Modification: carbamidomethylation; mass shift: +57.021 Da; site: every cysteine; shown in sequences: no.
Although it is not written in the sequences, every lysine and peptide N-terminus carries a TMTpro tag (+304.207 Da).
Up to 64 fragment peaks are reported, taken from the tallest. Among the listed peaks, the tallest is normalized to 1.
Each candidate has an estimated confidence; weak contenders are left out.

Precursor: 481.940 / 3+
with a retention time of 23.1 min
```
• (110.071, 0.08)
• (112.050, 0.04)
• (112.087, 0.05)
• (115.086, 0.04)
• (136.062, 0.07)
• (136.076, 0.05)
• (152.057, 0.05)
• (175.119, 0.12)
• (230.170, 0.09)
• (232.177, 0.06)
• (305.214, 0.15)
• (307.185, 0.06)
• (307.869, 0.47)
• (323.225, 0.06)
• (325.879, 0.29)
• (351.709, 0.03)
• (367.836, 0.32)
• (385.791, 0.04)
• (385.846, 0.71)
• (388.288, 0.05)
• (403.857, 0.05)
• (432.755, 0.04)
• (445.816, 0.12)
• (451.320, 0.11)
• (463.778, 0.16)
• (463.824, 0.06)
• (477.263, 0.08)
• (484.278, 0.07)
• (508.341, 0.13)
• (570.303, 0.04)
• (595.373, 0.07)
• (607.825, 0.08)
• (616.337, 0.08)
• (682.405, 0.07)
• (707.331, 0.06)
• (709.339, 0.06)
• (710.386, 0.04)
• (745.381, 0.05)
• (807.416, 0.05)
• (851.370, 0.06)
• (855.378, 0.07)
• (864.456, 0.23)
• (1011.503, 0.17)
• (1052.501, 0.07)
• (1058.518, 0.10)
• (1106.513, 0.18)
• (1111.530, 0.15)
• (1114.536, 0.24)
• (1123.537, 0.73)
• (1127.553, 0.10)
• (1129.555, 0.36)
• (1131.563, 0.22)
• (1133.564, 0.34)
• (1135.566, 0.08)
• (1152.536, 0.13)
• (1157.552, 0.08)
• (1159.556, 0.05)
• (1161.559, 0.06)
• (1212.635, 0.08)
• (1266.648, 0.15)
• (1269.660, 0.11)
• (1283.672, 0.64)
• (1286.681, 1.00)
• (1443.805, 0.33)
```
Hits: {"GDRESSGK": "90%"}
Modifications: only the fixed ones
Molecular formula: C47[13C]14H104N14[15N]4O21
Share of listed intensity explained: 12%
Bonds covered: 5 of 7
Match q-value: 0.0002
Protein match: Transmembrane emp24 domain-containing protein 2 (Tmed2, Q9R0Q3)
Taxon: Mus musculus
Observed mass: 1442.798 Da
Peak annotations:
```
• (110.071, 0.08) <unknown>
• (112.050, 0.04) <unknown>
• (112.087, 0.05) <Imm-R-NH3>
• (115.086, 0.04) <unknown>
• (136.062, 0.07) <unknown>
• (136.076, 0.05) <unknown>
• (152.057, 0.05) <unknown>
• (175.119, 0.12) <unknown>
• (230.170, 0.09) <unknown>
• (232.177, 0.06) <unknown>
• (305.214, 0.15) <cleaved tag>
• (307.185, 0.06) <unknown>
• (307.869, 0.47) <unknown>
• (323.225, 0.06) <unknown>
• (325.879, 0.29) <unknown>
• (351.709, 0.03) <unknown>
• (367.836, 0.32) <unknown>
• (385.791, 0.04) <unknown>
• (385.846, 0.71) <unknown>
• (388.288, 0.05) <unknown>
• (403.857, 0.05) <unknown>
• (432.755, 0.04) <unknown>
• (445.816, 0.12) <unknown>
• (451.320, 0.11) <y1>
• (463.778, 0.16) <unknown>
• (463.824, 0.06) <unknown>
• (477.263, 0.08) <b2>
• (484.278, 0.07) <y6++>
• (508.341, 0.13) <y2>
• (570.303, 0.04) <unknown>
• (595.373, 0.07) <y3>
• (607.825, 0.08) <unknown>
• (616.337, 0.08) <b3-NH3>
• (682.405, 0.07) <y4>
• (707.331, 0.06) <unknown>
• (709.339, 0.06) <unknown>
• (710.386, 0.04) <unknown>
• (745.381, 0.05) <b4-NH3>
• (807.416, 0.05) <unknown>
• (851.370, 0.06) <unknown>
• (855.378, 0.07) <unknown>
• (864.456, 0.23) <unknown>
• (1011.503, 0.17) <unknown>
• (1052.501, 0.07) <unknown>
• (1058.518, 0.10) <unknown>
• (1106.513, 0.18) <unknown>
• (1111.530, 0.15) <unknown>
• (1114.536, 0.24) <unknown>
• (1123.537, 0.73) <unknown>
• (1127.553, 0.10) <unknown>
• (1129.555, 0.36) <unknown>
• (1131.563, 0.22) <unknown>
• (1133.564, 0.34) <unknown>
• (1135.566, 0.08) <unknown>
• (1152.536, 0.13) <unknown>
• (1157.552, 0.08) <unknown>
• (1159.556, 0.05) <unknown>
• (1161.559, 0.06) <unknown>
• (1212.635, 0.08) <unknown>
• (1266.648, 0.15) <unknown>
• (1269.660, 0.11) <unknown>
• (1283.672, 0.64) <unknown>
• (1286.681, 1.00) <unknown>
• (1443.805, 0.33) <p>
```

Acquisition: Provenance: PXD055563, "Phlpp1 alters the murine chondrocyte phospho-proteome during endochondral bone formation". Species sampled: Mus musculus. The peptides result from digestion with trypsin. Instrument used: Orbitrap Fusion Lumos.